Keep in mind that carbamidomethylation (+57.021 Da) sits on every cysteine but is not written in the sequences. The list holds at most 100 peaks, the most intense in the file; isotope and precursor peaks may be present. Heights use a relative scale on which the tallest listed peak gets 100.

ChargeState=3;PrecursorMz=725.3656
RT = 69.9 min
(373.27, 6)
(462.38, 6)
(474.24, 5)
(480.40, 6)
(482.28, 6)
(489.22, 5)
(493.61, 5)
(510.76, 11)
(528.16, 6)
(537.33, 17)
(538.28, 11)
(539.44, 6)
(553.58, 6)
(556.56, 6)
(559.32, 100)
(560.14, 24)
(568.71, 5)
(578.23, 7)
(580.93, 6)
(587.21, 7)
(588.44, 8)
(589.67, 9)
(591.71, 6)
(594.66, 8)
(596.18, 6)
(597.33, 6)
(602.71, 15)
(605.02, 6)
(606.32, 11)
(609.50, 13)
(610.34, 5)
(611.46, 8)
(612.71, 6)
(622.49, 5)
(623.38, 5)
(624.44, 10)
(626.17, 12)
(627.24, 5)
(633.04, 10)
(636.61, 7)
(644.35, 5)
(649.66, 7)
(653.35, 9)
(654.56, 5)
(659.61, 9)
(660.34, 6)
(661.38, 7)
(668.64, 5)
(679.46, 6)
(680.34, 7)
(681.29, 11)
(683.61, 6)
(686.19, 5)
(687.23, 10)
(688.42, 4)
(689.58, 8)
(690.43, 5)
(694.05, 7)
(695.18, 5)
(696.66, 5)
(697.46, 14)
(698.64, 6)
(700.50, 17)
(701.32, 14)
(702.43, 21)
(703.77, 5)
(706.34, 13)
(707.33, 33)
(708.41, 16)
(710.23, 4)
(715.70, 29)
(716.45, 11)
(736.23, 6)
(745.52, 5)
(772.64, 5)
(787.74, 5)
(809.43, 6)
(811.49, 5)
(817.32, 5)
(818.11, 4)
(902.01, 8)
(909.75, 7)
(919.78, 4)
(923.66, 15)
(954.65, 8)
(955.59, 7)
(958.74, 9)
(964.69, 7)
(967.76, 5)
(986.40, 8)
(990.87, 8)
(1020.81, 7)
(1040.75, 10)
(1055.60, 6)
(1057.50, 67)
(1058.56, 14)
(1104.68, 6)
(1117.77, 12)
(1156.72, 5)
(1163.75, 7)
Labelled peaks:
* 373.27 = y3
* 559.32 = y10^2
* 697.46 = y6
* 698.64 = y6+i
* 923.66 = y8
* 1057.50 = b10
* 1058.56 = b10+i
* 1117.77 = y10
Suggested sequence: ALDNPNFDVAPPPEPQVPEK
Certainty: 90%
Elemental formula: C98H148N24O32
Monoisotopic mass: 2173.0691 Da
Error: +2.7 ppm
Backbone bonds with an ion: 4 of 19
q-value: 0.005
From protein: Outer membrane efflux protein domain protein (MXAN_6487, Q1CYB4)
Taxon: Myxococcus xanthus
Observed mass: 2173.075 Da
Specificity: one end was not made by the enzyme
Stretches of unproven order: A1-A10, P13-E14, P15-V17, P18-K20

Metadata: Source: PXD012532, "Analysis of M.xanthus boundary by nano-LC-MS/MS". Sample: Myxococcus xanthus DK 1622. The sample: strain: DK1622; material: colony cells from interaction zone; medium: CTT agar (1.5%); pairing: wild type with wild type (non-boundary); genotype: wild type. Protein cleavage by trypsin. Instrument: LTQ Orbitrap Velos (fragmentation by CID). MS2 resolution: low (0.5 m/z tolerance).